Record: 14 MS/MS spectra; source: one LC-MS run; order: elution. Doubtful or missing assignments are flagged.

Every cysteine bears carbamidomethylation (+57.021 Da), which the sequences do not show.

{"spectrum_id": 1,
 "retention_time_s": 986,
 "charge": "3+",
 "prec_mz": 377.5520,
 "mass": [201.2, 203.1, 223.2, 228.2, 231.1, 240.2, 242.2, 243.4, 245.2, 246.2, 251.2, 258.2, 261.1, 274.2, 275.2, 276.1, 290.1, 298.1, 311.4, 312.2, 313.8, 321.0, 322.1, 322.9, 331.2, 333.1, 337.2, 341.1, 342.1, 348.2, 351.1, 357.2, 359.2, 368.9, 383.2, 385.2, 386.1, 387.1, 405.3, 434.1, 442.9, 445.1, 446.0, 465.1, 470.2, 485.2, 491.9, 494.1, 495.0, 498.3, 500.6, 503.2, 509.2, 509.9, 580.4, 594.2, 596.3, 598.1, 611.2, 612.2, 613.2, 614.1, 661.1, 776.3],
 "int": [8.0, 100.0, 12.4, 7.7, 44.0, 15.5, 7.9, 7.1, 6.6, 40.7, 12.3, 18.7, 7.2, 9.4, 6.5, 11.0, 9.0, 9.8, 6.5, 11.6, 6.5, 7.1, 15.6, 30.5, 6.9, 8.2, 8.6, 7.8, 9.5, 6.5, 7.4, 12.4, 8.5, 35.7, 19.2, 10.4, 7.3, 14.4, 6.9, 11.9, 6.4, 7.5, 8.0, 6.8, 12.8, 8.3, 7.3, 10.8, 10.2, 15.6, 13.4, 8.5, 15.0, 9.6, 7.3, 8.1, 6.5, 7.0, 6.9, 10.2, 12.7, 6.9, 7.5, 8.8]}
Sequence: IKLDQKEEK
Confidence: 99%
Mass error: -0.1 ppm; Share of listed intensity explained: 26%
Marked peaks: 276.1 [y2] | 405.3 [y3] | 203.1 [y3 2+] | 331.2 [y5 2+] | 776.3 [y6] | 509.2 [y8 2+] | 242.2 [b2] | 470.2 [b4] | 387.1 [y3-H2O] | 337.2 [b3-H2O] | 258.2 [y2-H2O or y4-H2O 2+]

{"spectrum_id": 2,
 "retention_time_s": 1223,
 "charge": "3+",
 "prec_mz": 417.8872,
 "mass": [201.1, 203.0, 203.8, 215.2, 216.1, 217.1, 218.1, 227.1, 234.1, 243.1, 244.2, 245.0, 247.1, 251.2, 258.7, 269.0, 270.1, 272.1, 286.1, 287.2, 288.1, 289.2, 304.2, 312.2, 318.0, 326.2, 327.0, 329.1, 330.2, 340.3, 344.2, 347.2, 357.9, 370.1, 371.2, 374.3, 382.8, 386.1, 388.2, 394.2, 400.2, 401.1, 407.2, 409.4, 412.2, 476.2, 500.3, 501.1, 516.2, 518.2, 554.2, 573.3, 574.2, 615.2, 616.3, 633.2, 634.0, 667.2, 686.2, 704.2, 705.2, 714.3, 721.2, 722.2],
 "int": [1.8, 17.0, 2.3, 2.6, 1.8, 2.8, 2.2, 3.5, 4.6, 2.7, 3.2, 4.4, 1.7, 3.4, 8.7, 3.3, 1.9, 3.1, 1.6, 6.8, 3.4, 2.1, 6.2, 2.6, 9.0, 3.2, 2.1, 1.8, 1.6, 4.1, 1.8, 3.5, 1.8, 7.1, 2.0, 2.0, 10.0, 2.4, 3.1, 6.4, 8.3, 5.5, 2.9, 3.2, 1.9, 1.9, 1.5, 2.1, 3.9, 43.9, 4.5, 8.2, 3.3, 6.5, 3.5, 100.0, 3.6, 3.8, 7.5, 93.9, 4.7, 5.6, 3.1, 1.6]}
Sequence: HLHQYPELSK
Confidence: 90%
Mass error: -0.8 ppm; Share of listed intensity explained: 8%
Marked peaks: 234.1 [y2] | 347.2 [y3] | 573.3 [y5] | 251.2 [b2] | 388.2 [b3] | 516.2 [b4] | 258.7 [b4 2+] | 574.2 [y5 isotope]

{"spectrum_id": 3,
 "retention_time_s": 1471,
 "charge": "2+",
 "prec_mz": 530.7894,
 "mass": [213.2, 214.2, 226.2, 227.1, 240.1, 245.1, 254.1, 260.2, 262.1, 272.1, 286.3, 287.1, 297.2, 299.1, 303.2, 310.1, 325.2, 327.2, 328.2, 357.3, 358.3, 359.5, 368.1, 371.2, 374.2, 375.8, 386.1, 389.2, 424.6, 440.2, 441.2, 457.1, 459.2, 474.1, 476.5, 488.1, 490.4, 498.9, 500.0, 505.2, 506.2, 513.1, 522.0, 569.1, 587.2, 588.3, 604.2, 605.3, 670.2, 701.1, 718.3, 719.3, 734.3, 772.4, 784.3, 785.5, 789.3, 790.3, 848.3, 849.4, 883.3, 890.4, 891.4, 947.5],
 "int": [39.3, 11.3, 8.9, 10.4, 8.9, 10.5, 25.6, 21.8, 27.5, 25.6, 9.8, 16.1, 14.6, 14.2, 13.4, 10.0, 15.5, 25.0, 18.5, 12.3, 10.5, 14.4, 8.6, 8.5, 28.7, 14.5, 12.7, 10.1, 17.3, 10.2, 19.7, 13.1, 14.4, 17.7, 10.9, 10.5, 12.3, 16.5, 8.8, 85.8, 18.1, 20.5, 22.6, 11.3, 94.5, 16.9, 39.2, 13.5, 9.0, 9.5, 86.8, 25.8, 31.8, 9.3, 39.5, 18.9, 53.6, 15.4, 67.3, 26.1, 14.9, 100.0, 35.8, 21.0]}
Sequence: IVNM[Oxidation]PTELK
Confidence: 99%
Mass error: +0.8 ppm; Share of listed intensity explained: 33%
Marked peaks: 260.2 [y2] | 389.2 [y3] | 490.4 [y4] | 587.2 [y5] | 734.3 [y6] | 848.3 [y7] | 947.5 [y8] | 213.2 [b2] | 327.2 [b3] | 371.2 [y3-H2O] | 310.1 [b3-NH3] | 457.1 [b4-NH3] | 784.3 [b7-NH3] | 299.1 [a3] | 522.0 [precursor-H2O 2+] | 588.3 [y5 isotope] | 785.5 [b7-NH3 isotope] | 849.4 [y7 isotope]

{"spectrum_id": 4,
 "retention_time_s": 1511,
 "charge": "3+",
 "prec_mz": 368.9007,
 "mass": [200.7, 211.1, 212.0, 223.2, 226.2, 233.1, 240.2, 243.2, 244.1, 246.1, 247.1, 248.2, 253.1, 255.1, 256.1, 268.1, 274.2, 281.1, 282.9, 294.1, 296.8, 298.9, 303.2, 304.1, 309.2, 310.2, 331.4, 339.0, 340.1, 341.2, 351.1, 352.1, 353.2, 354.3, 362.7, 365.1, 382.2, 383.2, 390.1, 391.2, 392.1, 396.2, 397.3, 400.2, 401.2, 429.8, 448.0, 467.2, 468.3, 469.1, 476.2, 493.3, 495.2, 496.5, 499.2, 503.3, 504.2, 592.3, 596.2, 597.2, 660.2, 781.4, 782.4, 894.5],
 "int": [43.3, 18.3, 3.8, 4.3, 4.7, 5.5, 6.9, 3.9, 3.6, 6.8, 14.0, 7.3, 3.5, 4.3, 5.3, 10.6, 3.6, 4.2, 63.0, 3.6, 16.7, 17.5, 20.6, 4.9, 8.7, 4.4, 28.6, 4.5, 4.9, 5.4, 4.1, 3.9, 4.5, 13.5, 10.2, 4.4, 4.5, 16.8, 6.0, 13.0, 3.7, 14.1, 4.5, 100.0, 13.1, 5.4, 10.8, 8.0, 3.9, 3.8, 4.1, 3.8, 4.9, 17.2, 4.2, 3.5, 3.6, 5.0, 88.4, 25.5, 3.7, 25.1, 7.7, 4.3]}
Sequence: IPIGKPVPGAR
Confidence: 50%
Other candidates: LPIGKPVPGAR - 50%
I/L variants: identical fragment masses.
Marked peaks, assuming the first: 246.1 [y2] | 303.2 [y3] | 400.2 [y4] | 200.7 [y4 2+] | 499.2 [y5] | 596.2 [y6] | 362.7 [y7 2+] | 781.4 [y8] | 391.2 [y8 2+] | 894.5 [y9] | 448.0 [y9 2+] | 496.5 [y10 2+] | 331.4 [y10 3+] | 211.1 [b2] | 298.9 [y6 2+ or y9 3+] | 401.2 [y4 isotope] | 597.2 [y6 isotope] | 782.4 [y8 isotope]

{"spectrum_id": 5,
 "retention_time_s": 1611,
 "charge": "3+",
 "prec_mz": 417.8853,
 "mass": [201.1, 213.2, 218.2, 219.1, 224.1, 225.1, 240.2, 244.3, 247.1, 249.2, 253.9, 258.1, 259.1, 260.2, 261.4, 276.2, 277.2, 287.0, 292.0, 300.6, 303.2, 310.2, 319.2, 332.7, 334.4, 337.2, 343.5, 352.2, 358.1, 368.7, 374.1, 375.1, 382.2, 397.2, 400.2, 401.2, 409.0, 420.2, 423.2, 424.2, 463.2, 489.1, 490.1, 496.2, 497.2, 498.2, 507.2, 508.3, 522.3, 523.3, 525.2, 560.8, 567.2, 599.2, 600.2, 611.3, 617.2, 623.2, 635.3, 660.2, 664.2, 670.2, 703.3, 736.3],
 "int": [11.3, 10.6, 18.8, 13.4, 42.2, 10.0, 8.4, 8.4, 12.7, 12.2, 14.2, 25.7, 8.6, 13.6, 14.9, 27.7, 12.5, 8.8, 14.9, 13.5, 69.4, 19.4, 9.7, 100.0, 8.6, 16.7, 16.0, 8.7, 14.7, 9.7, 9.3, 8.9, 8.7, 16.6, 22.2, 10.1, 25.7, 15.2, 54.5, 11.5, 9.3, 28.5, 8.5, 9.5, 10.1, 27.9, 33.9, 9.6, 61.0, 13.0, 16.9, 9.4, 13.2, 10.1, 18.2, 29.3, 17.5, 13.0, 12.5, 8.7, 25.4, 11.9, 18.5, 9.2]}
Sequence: MKNDQIVFEK
Confidence: 99%
Mass error: +0.9 ppm; Share of listed intensity explained: 25%
Marked peaks: 276.2 [y2] | 423.2 [y3] | 522.3 [y4] | 635.3 [y5] | 382.2 [y6 2+] | 560.8 [y9 2+] | 260.2 [b2] | 374.1 [b3] | 617.2 [b5] | 258.1 [y2-H2O] | 489.1 [b4 or b8 2+] | 424.2 [y3 isotope] | 523.3 [y4 isotope]

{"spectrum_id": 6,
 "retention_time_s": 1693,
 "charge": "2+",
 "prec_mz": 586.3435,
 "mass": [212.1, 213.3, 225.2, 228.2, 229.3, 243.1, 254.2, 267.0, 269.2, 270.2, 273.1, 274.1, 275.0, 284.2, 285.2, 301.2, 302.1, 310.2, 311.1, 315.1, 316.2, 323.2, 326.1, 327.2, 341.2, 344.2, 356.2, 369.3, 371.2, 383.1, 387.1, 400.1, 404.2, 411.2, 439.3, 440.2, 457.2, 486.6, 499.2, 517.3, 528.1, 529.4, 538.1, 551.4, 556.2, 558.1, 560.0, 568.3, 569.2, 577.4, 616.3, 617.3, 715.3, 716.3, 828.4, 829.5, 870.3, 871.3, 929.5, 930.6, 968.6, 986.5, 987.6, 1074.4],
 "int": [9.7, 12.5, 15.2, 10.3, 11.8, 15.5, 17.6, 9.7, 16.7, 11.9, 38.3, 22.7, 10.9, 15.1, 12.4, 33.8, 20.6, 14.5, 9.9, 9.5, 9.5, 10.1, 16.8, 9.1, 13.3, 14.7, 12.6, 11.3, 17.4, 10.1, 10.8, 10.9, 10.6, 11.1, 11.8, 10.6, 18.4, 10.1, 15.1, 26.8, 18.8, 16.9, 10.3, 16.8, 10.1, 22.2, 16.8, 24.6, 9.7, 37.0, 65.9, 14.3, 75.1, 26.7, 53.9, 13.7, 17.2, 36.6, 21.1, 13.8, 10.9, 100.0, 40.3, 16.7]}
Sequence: GKGTLVVLNDR
Confidence: 99%
Mass error: +0.3 ppm; Share of listed intensity explained: 48%
Marked peaks: 404.2 [y3] | 517.3 [y4] | 616.3 [y5] | 715.3 [y6] | 828.4 [y7] | 929.5 [y8] | 986.5 [y9] | 243.1 [b3] | 344.2 [b4] | 457.2 [b5] | 556.2 [b6] | 387.1 [y3-NH3] | 326.1 [b4-H2O] | 439.3 [b5-H2O] | 499.2 [b10 2+ or y4-H2O] | 577.4 [precursor-H2O 2+] | 617.3 [y5 isotope] | 716.3 [y6 isotope] | 829.5 [y7 isotope] | 930.6 [y8 isotope] | 987.6 [y9 isotope]

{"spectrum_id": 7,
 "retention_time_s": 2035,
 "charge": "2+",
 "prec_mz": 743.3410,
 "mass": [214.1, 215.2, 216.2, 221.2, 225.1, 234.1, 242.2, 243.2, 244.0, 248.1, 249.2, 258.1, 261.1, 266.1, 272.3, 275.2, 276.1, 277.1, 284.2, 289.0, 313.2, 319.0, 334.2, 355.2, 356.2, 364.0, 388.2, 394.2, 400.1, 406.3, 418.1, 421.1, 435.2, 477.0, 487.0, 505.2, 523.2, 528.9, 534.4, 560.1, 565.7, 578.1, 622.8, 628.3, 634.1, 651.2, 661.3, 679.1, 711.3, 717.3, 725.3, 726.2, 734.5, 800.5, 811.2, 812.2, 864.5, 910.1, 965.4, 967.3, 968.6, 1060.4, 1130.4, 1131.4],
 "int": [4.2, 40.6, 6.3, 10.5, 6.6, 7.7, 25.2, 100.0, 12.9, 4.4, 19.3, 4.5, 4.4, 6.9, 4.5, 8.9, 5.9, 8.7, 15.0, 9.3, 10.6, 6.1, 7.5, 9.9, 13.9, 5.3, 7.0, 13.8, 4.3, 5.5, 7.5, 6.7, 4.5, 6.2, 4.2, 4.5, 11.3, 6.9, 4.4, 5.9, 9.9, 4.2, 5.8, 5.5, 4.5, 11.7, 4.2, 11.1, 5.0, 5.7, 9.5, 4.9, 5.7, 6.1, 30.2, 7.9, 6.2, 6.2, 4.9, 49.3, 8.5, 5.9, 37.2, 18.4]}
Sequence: LEIYGVCQECSK
Confidence: 99%
Mass error: +2.4 ppm; Share of listed intensity explained: 53%
Marked peaks: 234.1 [y2] | 394.2 [y3] | 523.2 [y4] | 651.2 [y5] | 811.2 [y6] | 406.3 [y6 2+] | 967.3 [y8] | 1130.4 [y9] | 565.7 [y9 2+] | 243.2 [b2] | 356.2 [b3] | 505.2 [y4-H2O] | 634.1 [y5-NH3] | 225.1 [b2-H2O] | 215.2 [a2] | 734.5 [precursor-H2O 2+] | 812.2 [y6 isotope] | 1131.4 [y9 isotope]

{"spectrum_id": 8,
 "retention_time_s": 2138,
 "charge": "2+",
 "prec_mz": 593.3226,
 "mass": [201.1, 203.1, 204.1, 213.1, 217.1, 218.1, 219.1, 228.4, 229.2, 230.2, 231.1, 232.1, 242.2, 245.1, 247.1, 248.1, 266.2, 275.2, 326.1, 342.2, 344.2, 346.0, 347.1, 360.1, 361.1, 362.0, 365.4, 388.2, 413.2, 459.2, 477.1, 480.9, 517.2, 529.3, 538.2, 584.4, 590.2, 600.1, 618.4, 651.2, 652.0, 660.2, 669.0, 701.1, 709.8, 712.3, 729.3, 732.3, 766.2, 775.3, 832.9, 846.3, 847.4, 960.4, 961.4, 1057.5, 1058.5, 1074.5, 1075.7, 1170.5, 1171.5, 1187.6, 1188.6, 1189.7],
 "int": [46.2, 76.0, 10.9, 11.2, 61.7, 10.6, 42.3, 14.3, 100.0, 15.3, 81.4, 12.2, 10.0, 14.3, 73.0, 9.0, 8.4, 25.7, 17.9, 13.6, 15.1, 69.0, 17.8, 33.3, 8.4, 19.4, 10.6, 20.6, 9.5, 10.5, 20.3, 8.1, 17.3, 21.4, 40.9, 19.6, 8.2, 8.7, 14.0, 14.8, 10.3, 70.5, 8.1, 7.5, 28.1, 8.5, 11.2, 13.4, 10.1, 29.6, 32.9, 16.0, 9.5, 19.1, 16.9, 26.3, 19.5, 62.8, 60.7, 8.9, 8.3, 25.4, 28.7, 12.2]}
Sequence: ETIIPDWRR
Confidence: 85%
Mass error: +0.4 ppm; Share of listed intensity explained: 17%
Marked peaks: 517.2 [y3] | 729.3 [y5] | 365.4 [y5 2+] | 231.1 [b2] | 344.2 [b3] | 213.1 [b2-H2O] | 326.1 [b3-H2O] | 651.2 [b6-H2O] | 203.1 [a2] | 584.4 [precursor-H2O 2+]

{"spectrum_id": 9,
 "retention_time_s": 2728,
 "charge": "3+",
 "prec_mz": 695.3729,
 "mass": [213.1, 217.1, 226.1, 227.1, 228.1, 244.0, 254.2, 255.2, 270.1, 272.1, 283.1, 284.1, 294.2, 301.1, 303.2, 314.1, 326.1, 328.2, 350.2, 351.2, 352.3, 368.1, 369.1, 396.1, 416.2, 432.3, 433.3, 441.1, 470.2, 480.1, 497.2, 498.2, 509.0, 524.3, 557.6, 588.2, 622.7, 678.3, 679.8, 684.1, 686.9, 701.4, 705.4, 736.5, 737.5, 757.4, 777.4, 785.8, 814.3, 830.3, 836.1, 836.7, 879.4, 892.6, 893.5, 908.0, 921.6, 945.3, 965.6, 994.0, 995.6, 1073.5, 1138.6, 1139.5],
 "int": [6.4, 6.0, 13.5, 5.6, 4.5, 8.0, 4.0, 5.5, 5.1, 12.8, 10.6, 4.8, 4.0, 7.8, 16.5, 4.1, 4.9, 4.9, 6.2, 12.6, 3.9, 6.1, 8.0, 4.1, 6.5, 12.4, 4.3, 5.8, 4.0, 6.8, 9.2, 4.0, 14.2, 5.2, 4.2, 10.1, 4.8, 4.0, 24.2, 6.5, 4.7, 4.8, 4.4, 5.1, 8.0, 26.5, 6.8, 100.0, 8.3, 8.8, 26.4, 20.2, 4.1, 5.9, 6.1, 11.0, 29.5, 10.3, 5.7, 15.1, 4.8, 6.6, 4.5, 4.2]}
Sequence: ENGLTPDIIDRLSLDEKR
Confidence: 99%
Mass error: +2.8 ppm; Share of listed intensity explained: 41%
Marked peaks: 303.2 [y2] | 432.3 [y3] | 509.0 [y8 2+] | 679.8 [y11 2+] | 785.8 [y13 2+] | 836.1 [y14 2+] | 892.6 [y15 2+] | 244.0 [b2] | 301.1 [b3] | 226.1 [b2-H2O] | 283.1 [b3-H2O] | 396.1 [b4-H2O] | 497.2 [b5-H2O] | 433.3 [y3 isotope]

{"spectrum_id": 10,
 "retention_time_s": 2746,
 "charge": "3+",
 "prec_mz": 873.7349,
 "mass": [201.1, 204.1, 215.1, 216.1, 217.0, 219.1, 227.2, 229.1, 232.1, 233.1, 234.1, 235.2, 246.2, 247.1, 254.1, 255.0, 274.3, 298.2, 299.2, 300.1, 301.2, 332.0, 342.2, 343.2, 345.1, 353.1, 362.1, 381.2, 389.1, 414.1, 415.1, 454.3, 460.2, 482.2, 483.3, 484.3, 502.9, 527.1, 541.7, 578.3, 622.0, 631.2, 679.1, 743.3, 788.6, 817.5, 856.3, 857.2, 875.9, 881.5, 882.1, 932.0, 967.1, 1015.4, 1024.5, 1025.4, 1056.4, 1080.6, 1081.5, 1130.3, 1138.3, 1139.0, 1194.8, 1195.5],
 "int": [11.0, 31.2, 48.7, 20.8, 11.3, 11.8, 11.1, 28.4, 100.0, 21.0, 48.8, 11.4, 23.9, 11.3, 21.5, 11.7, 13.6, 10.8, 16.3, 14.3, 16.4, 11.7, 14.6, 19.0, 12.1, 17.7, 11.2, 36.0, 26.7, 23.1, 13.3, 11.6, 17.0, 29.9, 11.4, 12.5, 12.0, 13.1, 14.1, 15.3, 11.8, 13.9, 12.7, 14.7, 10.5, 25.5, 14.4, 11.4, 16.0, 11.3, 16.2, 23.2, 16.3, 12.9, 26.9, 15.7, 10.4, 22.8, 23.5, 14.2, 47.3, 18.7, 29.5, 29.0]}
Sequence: ACIDLNAVEYNRPMEETMTFSK
Confidence: 90%
Mass error: +0.5 ppm; Share of listed intensity explained: 36%
Marked peaks: 234.1 [y2] | 381.2 [y3] | 482.2 [y4] | 679.1 [y11 2+] | 817.5 [y13 2+] | 882.1 [y14 2+] | 967.1 [y16 2+] | 1080.6 [y18 2+] | 1138.3 [y19 2+] | 1194.8 [y20 2+] | 232.1 [b2] | 345.1 [b3] | 460.2 [b4] | 204.1 [a2] | 483.3 [y4 isotope]

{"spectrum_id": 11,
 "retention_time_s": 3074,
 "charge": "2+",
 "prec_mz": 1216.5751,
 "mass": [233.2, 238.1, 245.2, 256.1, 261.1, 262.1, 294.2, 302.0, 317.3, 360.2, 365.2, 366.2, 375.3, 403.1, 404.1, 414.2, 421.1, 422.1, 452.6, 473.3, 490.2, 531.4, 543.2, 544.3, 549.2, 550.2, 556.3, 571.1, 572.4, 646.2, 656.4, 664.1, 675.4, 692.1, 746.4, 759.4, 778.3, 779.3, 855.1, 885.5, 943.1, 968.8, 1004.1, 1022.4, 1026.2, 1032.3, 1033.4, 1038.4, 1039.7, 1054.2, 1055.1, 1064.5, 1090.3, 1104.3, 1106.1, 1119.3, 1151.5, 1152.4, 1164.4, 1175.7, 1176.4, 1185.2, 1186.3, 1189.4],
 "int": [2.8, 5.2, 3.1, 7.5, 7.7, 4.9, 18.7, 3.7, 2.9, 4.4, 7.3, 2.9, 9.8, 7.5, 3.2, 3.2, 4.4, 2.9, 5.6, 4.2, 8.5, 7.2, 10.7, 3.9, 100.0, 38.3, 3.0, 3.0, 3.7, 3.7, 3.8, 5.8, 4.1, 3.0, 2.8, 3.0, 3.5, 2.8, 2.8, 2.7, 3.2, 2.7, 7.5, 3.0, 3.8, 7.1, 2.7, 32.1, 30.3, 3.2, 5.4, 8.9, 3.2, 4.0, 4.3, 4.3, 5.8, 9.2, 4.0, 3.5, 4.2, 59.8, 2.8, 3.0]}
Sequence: TGFGPM[Oxidation]LGGFHYLPYNDPSAFK
Confidence: 90%
Mass error: +2.0 ppm; Share of listed intensity explained: 39%
Marked peaks: 294.2 [y2] | 365.2 [y3] | 549.2 [y5] | 664.1 [y6] | 778.3 [y7] | 1038.4 [y9] | 1151.5 [y10] | 759.4 [b8-H2O] | 550.2 [y5 isotope]

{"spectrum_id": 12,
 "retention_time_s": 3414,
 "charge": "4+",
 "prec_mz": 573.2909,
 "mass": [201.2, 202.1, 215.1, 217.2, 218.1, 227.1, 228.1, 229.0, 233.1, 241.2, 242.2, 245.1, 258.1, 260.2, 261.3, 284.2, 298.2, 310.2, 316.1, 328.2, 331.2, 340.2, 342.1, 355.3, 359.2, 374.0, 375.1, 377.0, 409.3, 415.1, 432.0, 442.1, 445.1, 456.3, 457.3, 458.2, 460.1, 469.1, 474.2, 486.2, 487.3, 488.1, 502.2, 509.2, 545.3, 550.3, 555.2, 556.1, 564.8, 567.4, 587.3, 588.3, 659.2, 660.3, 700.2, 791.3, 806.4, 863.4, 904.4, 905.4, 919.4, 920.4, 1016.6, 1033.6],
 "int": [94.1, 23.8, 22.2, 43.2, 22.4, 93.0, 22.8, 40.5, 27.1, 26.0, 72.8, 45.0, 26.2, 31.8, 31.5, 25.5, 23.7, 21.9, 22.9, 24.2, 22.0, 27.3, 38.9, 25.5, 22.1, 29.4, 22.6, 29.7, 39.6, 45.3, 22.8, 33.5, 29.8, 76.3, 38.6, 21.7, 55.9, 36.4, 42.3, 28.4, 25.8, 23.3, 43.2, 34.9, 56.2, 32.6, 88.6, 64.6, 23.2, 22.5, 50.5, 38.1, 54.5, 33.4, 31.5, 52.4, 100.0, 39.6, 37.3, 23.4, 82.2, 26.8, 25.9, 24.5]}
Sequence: AHSLWCSEQLSQYLMPVIK
Confidence: 99%
Mass error: +2.6 ppm; Share of listed intensity explained: 15%
Marked peaks: 260.2 [y2] | 359.2 [y3] | 456.3 [y4] | 587.3 [y5] | 700.2 [y6] | 863.4 [y7] | 409.3 [b4] | 298.2 [b5 2+] | 486.2 [b8 2+] | 550.3 [b9 2+]

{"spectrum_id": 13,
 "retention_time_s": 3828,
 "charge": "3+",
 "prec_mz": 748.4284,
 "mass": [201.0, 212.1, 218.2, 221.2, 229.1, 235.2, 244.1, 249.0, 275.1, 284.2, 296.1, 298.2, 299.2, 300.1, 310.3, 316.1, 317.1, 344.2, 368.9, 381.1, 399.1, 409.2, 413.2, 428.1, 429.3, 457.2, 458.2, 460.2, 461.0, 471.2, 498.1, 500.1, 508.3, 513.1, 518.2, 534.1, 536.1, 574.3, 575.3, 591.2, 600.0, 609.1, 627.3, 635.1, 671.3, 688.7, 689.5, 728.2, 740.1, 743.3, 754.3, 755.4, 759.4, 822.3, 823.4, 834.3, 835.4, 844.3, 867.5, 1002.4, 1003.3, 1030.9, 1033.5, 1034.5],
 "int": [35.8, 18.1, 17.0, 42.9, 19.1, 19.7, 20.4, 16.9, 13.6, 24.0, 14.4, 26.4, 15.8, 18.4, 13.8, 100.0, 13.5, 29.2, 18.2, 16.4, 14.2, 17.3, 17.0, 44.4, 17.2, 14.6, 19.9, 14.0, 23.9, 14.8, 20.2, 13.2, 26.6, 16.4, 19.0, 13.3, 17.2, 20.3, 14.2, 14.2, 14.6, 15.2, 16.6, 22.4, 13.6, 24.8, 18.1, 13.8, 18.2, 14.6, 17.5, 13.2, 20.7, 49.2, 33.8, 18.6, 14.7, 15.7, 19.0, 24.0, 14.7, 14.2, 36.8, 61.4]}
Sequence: ALIASGIQIPNYGSVLLTVADK
Confidence: 90%
Mass error: +2.7 ppm; Share of listed intensity explained: 19%
Marked peaks: 759.4 [y7] | 1002.4 [y10] | 688.7 [y13 2+] | 298.2 [b3] | 754.3 [b8] | 867.5 [b9] | 244.1 [y2-H2O] | 316.1 [y3-NH3] | 1003.3 [y10 isotope]

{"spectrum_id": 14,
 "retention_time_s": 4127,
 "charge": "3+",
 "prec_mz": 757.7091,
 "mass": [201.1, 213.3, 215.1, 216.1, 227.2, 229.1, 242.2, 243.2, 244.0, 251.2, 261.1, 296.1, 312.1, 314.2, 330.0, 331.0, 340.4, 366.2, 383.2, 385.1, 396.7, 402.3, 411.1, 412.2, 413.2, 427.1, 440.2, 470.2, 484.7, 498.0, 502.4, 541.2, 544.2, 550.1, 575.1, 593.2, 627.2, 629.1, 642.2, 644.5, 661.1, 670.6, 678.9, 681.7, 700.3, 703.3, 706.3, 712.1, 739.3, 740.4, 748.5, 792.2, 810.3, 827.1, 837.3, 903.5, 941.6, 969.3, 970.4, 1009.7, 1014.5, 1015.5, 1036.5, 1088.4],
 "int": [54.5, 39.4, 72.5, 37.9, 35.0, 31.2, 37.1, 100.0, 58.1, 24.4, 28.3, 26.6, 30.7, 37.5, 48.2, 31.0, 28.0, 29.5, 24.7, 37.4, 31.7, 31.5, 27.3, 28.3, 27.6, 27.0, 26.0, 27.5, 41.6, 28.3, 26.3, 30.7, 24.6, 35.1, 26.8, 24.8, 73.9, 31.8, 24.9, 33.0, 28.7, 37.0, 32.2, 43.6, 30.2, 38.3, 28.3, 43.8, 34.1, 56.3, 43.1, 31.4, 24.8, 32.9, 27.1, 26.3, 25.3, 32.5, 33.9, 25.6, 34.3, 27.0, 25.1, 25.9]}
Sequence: LESMAEMELALLLDHLNSQN
Confidence: 90%
Mass error: +5.8 ppm; Share of listed intensity explained: 19%
Marked peaks: 261.1 [y2] | 575.1 [y5] | 712.1 [y6] | 827.1 [y7] | 740.4 [y13 2+] | 330.0 [b3] | 661.1 [b6] | 792.2 [b7] | 810.3 [y7-NH3] | 544.2 [b10-H2O 2+] | 215.1 [a2]

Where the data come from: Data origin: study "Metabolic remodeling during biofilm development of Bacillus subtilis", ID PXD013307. This sample is of Bacillus subtilis subsp. subtilis NCIB 3610 = ATCC 6051 = DSM 10 origin. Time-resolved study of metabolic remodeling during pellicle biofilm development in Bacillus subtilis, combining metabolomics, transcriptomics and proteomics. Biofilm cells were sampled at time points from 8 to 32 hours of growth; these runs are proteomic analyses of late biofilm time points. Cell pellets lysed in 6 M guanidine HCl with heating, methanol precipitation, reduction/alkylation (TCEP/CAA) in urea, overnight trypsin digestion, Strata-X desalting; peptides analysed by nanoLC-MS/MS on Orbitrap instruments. The sample: strain: NCIB 3610; material: pellicle biofilm cells; time: 32 h. For digestion, trypsin was used. Fragmentation technique: HCD. Fragments were measured at unit resolution, so match them within 0.5 m/z.